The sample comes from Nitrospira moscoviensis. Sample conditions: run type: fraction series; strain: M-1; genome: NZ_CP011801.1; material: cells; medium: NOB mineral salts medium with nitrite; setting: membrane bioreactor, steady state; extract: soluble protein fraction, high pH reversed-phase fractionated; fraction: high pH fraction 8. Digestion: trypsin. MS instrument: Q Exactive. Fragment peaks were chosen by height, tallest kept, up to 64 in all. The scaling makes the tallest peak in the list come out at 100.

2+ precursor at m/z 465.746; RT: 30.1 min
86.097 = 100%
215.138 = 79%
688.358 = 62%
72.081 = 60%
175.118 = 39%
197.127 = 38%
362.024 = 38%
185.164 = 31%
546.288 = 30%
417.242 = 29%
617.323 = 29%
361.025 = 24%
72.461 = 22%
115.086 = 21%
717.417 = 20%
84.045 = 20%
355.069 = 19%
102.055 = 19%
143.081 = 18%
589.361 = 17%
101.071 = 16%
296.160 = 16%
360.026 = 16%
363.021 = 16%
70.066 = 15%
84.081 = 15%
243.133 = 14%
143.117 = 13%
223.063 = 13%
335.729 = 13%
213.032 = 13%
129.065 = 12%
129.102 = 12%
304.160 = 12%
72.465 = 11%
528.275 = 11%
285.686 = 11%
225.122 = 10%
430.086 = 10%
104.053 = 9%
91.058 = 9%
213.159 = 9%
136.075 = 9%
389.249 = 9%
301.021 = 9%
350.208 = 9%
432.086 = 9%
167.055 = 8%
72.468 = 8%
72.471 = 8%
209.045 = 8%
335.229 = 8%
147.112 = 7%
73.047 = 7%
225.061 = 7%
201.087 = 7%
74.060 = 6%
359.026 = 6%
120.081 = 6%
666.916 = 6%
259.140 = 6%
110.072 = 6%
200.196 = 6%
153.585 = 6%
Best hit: EIAAELER
Estimated probability: 0.99
Modified residues: none | Molecular formula: C39H67N11O15 | Calculated monoisotopic mass: 929.4818 Da | Matched intensity: 41%
Peak labels: 175.118 (y1), 304.160 (y2), 417.242 (y3), 546.288 (y4), 617.323 (y5), 688.358 (y6), 243.133 (b2), 528.275 (y4-H2O), 225.122 (b2-H2O), 296.160 (b3-H2O), 102.055 (a1), 215.138 (a2), 84.045 (E-H2O immonium), 86.097 (L/I immonium)